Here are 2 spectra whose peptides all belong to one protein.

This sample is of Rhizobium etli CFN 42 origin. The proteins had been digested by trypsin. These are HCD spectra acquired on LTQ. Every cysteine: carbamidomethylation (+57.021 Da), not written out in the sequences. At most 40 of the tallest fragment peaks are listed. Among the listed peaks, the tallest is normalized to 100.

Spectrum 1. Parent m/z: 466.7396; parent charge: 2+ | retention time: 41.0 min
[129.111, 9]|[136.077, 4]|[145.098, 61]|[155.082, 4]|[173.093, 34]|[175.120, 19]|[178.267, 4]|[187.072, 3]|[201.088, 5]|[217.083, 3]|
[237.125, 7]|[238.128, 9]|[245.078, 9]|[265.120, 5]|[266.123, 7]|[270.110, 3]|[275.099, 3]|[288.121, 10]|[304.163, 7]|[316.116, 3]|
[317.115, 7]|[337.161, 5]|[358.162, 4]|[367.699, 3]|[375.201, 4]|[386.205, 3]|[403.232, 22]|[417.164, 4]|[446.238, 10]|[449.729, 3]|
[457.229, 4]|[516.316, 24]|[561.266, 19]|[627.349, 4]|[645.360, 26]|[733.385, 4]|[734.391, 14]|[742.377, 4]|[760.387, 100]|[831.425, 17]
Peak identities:
y(1) 175.12
y(2) 304.16
y(3) 403.23
y(4) 516.32
y(5) 645.36
y(6) 760.39
y(7) 831.43
b(2) 173.09
b(3) 288.12
b(4) 417.16
y(3)-NH3 386.21
y(5)-H2O 627.35
y(6)-H2O 742.38
b(2)-H2O 155.08
b(3)-H2O 270.11
a(2) 145.10
internal AD 187.07
internal DE-CO 217.08
internal DE 245.08
internal ADE 316.12
internal DEI 358.16
internal DEIV 457.23
ID: TADEIVER, probability 0.99

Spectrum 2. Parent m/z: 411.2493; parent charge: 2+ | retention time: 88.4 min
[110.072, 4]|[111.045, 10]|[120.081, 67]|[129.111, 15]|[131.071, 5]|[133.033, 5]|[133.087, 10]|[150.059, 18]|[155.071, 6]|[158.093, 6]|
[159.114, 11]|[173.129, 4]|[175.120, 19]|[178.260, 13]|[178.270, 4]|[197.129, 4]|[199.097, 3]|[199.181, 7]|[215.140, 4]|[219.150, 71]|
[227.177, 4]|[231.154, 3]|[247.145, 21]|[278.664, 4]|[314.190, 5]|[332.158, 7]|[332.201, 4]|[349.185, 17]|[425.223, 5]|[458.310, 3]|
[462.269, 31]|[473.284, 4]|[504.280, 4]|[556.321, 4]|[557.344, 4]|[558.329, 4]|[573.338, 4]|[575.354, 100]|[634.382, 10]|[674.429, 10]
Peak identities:
y(1) 175.12
y(3) 349.19
y(4) 462.27
y(5) 575.35
y(6) 674.43
b(2) 247.15
y(1)-NH3 158.09
y(3)-NH3 332.16
y(5)-H2O 557.34
y(5)-NH3 558.33
a(2) 219.15
internal LL-CO 199.18
internal LL 227.18
imm F 120.08
ID: FVLLSSR, probability 0.99

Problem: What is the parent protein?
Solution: RNA 2',3'-cyclic phosphodiesterase (ligT, Q2K3A5).

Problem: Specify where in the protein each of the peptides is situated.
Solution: TADEIVER (50-57), FVLLSSR (154-160).

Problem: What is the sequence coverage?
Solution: Coverage by residue: 15 of 197 (8%).